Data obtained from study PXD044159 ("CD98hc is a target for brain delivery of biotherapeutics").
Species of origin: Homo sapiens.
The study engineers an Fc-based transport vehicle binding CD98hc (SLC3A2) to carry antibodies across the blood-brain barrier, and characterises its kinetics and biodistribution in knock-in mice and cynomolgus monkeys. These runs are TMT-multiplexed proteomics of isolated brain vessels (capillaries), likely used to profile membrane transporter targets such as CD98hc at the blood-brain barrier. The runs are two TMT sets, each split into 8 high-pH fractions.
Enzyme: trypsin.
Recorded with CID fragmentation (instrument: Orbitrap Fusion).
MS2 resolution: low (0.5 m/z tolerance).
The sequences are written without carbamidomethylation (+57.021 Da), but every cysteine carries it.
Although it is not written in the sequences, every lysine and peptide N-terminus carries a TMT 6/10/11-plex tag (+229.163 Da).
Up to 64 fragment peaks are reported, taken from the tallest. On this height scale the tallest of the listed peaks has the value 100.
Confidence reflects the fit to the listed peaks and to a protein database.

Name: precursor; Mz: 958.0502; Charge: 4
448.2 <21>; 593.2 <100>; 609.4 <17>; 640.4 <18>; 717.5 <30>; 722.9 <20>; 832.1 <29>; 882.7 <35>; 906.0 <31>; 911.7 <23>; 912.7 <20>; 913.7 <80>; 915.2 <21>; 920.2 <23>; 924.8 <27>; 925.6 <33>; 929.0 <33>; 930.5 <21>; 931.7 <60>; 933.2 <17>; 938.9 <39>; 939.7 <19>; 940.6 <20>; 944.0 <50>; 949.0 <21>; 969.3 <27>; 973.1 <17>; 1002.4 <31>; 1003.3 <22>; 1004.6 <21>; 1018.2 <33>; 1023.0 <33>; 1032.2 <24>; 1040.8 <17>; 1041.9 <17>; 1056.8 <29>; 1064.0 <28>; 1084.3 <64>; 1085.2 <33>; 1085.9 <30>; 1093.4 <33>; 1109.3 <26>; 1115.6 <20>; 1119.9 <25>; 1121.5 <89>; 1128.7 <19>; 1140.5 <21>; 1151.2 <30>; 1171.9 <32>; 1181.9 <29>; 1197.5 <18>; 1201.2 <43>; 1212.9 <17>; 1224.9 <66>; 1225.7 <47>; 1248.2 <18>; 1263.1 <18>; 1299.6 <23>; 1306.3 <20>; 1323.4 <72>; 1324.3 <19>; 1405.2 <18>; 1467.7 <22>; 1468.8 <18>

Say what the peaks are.
640.4 b4, 832.1 y12 2+, 882.7 b19 3+, 913.7 b12 2+, 924.8 y6, 931.7 b20 3+, 969.3 b21 3+ or y21-H2O 3+, 1002.4 y15 2+ or b22 3+, 1084.3 b15 2+, 1119.9 b16 2+, 1121.5 b23 3+, 1201.2 b17 2+, 1299.6 y9, 1323.4 b19 2+, 1405.2 y20 2+

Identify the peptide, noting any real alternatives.
#1 IAILHENFTTVKPEDAYEDFIVKPPVR	0.90

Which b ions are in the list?
b4, b12, b15, b16, b17, b19, b20 and b23.

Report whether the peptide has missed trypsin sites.
Count: 0.

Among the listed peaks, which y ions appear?
y6, y9, y12 and y20.

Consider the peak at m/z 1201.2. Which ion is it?
You are looking at b17 2+ at m/z 1201.2, which corresponds to the first 17 residues (IAILHENFTTVKPEDAY), charge 2+.